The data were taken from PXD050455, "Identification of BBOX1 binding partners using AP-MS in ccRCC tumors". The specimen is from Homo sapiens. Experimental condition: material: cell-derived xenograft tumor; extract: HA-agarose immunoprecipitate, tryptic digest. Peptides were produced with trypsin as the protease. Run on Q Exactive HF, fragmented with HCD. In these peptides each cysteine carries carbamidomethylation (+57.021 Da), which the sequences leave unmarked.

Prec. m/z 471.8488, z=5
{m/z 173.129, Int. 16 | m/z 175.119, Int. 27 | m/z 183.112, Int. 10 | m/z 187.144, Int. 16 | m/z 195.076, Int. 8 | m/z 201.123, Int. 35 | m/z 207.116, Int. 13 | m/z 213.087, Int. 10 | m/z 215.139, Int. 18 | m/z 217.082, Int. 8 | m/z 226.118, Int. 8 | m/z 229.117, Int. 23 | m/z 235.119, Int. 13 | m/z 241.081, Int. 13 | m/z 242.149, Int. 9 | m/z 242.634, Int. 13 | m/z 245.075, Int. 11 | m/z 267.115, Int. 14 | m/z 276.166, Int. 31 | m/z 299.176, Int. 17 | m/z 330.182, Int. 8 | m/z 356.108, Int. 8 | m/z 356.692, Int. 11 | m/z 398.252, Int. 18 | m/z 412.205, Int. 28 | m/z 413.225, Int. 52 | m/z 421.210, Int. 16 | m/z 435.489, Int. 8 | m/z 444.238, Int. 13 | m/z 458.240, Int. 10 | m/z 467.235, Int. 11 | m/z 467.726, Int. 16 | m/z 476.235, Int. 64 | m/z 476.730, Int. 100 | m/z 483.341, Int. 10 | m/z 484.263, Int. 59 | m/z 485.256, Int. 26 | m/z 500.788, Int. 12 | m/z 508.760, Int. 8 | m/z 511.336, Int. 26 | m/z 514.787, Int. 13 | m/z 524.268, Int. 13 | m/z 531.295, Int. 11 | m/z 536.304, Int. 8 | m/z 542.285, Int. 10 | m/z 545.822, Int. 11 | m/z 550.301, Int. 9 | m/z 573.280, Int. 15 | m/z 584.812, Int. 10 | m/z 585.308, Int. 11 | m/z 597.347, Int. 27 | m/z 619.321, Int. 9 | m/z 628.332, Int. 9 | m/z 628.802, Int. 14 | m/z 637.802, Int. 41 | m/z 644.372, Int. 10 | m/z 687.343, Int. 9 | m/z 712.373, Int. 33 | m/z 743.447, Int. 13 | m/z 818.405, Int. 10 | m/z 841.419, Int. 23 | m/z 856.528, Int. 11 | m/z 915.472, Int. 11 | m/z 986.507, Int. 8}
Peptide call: LDKEKAETLASSLQEDLAHTR, probability 0.99
Theoretical neutral mass: 2354.2078 Da
Bonds covered: 12 of 20
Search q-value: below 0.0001
Source protein: Cytospin-A (SPECC1L, Q69YQ0)
Organism: Homo sapiens
Observed mass: 2354.208 Da
Residues the ladder does not order: L1-D2, K3-T8, S12-Q14
Annotation:
{m/z 173.129, Int. 16 [unassigned] | m/z 175.119, Int. 27 [y1] | m/z 183.112, Int. 10 [unassigned] | m/z 187.144, Int. 16 [int TL-CO] | m/z 195.076, Int. 8 [unassigned] | m/z 201.123, Int. 35 [a2] | m/z 207.116, Int. 13 [y3 2+] | m/z 213.087, Int. 10 [unassigned] | m/z 215.139, Int. 18 [int TL] | m/z 217.082, Int. 8 [int ED-CO] | m/z 226.118, Int. 8 [unassigned] | m/z 229.117, Int. 23 [b2] | m/z 235.119, Int. 13 [b4-NH3 2+] | m/z 241.081, Int. 13 [unassigned] | m/z 242.149, Int. 9 [int LQ] | m/z 242.634, Int. 13 [y4 2+] | m/z 245.075, Int. 11 [int ED] | m/z 267.115, Int. 14 [unassigned] | m/z 276.166, Int. 31 [y2] | m/z 299.176, Int. 17 [y5 2+] | m/z 330.182, Int. 8 [unassigned] | m/z 356.108, Int. 8 [unassigned] | m/z 356.692, Int. 11 [y6 2+] | m/z 398.252, Int. 18 [unassigned] | m/z 412.205, Int. 28 [y7-H2O 2+] | m/z 413.225, Int. 52 [y3] | m/z 421.210, Int. 16 [y7 2+] | m/z 435.489, Int. 8 [unassigned] | m/z 444.238, Int. 13 [unassigned] | m/z 458.240, Int. 10 [b8 2+] | m/z 467.235, Int. 11 [y4-NH3] | m/z 467.726, Int. 16 [unassigned] | m/z 476.235, Int. 64 [y8-H2O 2+] | m/z 476.730, Int. 100 [y8-NH3 2+] | m/z 483.341, Int. 10 [unassigned] | m/z 484.263, Int. 59 [y4] | m/z 485.256, Int. 26 [unassigned] | m/z 500.788, Int. 12 [unassigned] | m/z 508.760, Int. 8 [unassigned] | m/z 511.336, Int. 26 [unassigned] | m/z 514.787, Int. 13 [b9 2+] | m/z 524.268, Int. 13 [unassigned] | m/z 531.295, Int. 11 [unassigned] | m/z 536.304, Int. 8 [unassigned] | m/z 542.285, Int. 10 [unassigned] | m/z 545.822, Int. 11 [unassigned] | m/z 550.301, Int. 9 [b10 2+] | m/z 573.280, Int. 15 [unassigned] | m/z 584.812, Int. 10 [b11-H2O 2+] | m/z 585.308, Int. 11 [y10 2+] | m/z 597.347, Int. 27 [y5] | m/z 619.321, Int. 9 [unassigned] | m/z 628.332, Int. 9 [b12-H2O 2+] | m/z 628.802, Int. 14 [unassigned] | m/z 637.802, Int. 41 [unassigned] | m/z 644.372, Int. 10 [unassigned] | m/z 687.343, Int. 9 [unassigned] | m/z 712.373, Int. 33 [y6] | m/z 743.447, Int. 13 [unassigned] | m/z 818.405, Int. 10 [unassigned] | m/z 841.419, Int. 23 [y7] | m/z 856.528, Int. 11 [unassigned] | m/z 915.472, Int. 11 [b8] | m/z 986.507, Int. 8 [unassigned]}